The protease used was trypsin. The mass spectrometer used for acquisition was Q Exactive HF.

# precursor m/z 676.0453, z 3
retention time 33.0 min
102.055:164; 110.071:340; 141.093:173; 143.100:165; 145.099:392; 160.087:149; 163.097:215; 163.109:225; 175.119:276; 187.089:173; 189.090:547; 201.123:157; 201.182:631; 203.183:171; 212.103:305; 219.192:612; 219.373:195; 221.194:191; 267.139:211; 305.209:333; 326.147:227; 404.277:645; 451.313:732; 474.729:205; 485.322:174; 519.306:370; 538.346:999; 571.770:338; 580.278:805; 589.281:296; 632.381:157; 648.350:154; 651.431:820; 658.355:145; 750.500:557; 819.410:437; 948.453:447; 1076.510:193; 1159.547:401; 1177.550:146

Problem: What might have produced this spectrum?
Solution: [+304.2054]-VDEGNEQTVVLSK[+304.2054]
Posterior probability: 99%
Other contenders: none found

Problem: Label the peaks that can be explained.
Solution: 538.346 = y2 | 651.431 = y3 | 451.313 = y1 | 404.277 = b1 | 750.500 = y4 | 948.453 = b6 | 819.410 = b5 | 1159.547 = b8-18 | 519.306 = b2 | 305.209 = cleaved tag | 1076.510 = b7 | 102.055 = E immonium | 201.123 = int(TV) | 648.350 = b3 | 1177.550 = b8